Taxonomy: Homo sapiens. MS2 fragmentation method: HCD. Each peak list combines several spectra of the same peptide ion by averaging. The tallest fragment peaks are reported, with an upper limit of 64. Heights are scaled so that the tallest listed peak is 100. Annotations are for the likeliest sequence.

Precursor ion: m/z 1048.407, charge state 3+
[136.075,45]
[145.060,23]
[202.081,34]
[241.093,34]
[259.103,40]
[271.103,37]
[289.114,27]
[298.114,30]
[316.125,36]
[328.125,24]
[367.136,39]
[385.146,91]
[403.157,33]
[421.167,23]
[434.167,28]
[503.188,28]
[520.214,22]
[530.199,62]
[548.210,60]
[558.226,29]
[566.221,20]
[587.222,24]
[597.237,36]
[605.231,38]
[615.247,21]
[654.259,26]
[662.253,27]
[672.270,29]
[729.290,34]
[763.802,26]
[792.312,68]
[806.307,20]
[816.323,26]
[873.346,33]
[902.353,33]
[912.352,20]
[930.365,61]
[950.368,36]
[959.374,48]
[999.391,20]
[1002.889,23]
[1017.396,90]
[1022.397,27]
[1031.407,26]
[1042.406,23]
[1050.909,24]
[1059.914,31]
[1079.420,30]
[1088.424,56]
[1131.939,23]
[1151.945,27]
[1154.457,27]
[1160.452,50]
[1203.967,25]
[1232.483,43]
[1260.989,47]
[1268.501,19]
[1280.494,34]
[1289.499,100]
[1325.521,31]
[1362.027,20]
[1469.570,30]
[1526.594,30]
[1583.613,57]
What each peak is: y6 at 421.167; y7 +H at 558.226; y8 +G at 615.247; y9 +G at 672.270; y10 +G at 729.290; y11 +S at 816.323; y12 +G at 873.346; y13 +G at 930.365; y14 +S at 1017.396; y15 +H at 1154.457; y17 +GG at 1268.501; y18 +G at 1325.521; y20 +GS at 1469.570; y21 +G at 1526.594; y21(2+) at 763.802; y22 +G at 1583.613; y22(2+) at 792.312; y24(2+) +GY at 902.353; y26(2+) +GG at 959.374; y27(2+) +S at 1002.889; y28(2+) +G at 1031.407; y29(2+) +G at 1059.914; y30(2+) +G at 1088.424; y31(2+) +S at 1131.939; y32(2+) +G at 1160.452; y33(2+) +S at 1203.967; y34(2+) +G at 1232.483; y35(2+) +G at 1260.989; y36(2+) +G at 1289.499; b3 +GGS at 202.081; b4 +G at 259.103; b5 +G at 316.125; b6 +S at 403.157; b7 +Y at 566.221; b37(2+) at 1362.027; y8-H2O at 597.237; y9-H2O at 654.259; y13-H2O at 912.352; y14-H2O at 999.391; y28-H2O(2+) at 1022.397; y29-H2O(2+) at 1050.909; y30-H2O(2+) at 1079.420; y36-H2O(2+) at 1280.494; b4-H2O at 241.093; b5-H2O at 298.114; b6-H2O at 385.146; b7-H2O at 548.210; b8-H2O at 605.231; b9-H2O at 662.253; b11-H2O at 806.307; b13-H2O at 950.368; p-H2O(3+) at 1042.406; internal GS at 145.060; internal SGGS at 289.114; immonium Y at 136.075
Interpretation: GGSGGSYGGGSGSGGGSGGGYGGGSGGGHSGGSGGGHSGGSGG (prob. 99%)
Mods: none